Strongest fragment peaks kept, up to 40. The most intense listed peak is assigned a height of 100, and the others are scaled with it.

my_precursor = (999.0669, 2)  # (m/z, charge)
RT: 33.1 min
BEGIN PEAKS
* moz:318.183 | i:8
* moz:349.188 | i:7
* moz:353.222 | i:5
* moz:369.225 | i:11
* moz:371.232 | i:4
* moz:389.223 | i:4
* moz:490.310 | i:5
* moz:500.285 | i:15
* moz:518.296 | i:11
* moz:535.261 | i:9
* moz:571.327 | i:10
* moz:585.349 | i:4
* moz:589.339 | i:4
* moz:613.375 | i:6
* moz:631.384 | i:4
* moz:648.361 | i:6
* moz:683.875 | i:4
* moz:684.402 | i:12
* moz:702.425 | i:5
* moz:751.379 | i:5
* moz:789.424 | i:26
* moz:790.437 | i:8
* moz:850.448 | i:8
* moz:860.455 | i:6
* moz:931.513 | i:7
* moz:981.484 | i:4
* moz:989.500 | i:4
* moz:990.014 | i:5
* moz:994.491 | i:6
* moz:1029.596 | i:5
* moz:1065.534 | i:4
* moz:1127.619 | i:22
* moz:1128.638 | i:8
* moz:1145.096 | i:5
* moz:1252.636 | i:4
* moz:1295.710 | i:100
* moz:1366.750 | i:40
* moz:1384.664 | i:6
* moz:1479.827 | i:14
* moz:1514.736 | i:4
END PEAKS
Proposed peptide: TVIGFIAPAPVAAPPPEPPR
Match probability: 0.90
Elemental formula: C95H149N23O24; Precursor error: +2.3 ppm; Intensity explained: 72%; Bond coverage: 9 of 19; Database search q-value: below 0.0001; Source protein: Response regulator FrzS (frzS, Q1D4U9); Protein positions: 232-251; Measured neutral mass: 1996.119 Da; Residues whose order the peaks leave open: T1-G4, P8-A9, P10-V11, P14-E17, P18-R20
Matched peaks:
BEGIN PEAKS
* moz:318.183 | i:8 | ann:internal-IGF
* moz:349.188 | i:7 | ann:unassigned
* moz:353.222 | i:5 | ann:b4-H2O
* moz:369.225 | i:11 | ann:y3
* moz:371.232 | i:4 | ann:b4
* moz:389.223 | i:4 | ann:unassigned
* moz:490.310 | i:5 | ann:unassigned
* moz:500.285 | i:15 | ann:b5-H2O
* moz:518.296 | i:11 | ann:b5
* moz:535.261 | i:9 | ann:unassigned
* moz:571.327 | i:10 | ann:unassigned
* moz:585.349 | i:4 | ann:unassigned
* moz:589.339 | i:4 | ann:unassigned
* moz:613.375 | i:6 | ann:b6-H2O
* moz:631.384 | i:4 | ann:b6
* moz:648.361 | i:6 | ann:y13²⁺
* moz:683.875 | i:4 | ann:y14²⁺
* moz:684.402 | i:12 | ann:b7-H2O
* moz:702.425 | i:5 | ann:b7
* moz:751.379 | i:5 | ann:unassigned
* moz:789.424 | i:26 | ann:y7
* moz:790.437 | i:8 | ann:unassigned
* moz:850.448 | i:8 | ann:unassigned
* moz:860.455 | i:6 | ann:y8
* moz:931.513 | i:7 | ann:y9
* moz:981.484 | i:4 | ann:unassigned
* moz:989.500 | i:4 | ann:unassigned
* moz:990.014 | i:5 | ann:unassigned
* moz:994.491 | i:6 | ann:unassigned
* moz:1029.596 | i:5 | ann:unassigned
* moz:1065.534 | i:4 | ann:unassigned
* moz:1127.619 | i:22 | ann:y11
* moz:1128.638 | i:8 | ann:unassigned
* moz:1145.096 | i:5 | ann:unassigned
* moz:1252.636 | i:4 | ann:unassigned
* moz:1295.710 | i:100 | ann:y13
* moz:1366.750 | i:40 | ann:y14
* moz:1384.664 | i:6 | ann:unassigned
* moz:1479.827 | i:14 | ann:y15
* moz:1514.736 | i:4 | ann:unassigned
END PEAKS

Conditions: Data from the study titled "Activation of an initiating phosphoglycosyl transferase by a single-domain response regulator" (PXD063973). Source organism: Myxococcus xanthus DK 1622. Experimental condition: strain: DK1622 background; material: cells. The protease used was trypsin. Fragmentation by HCD; spectra measured on Orbitrap Exploris 480.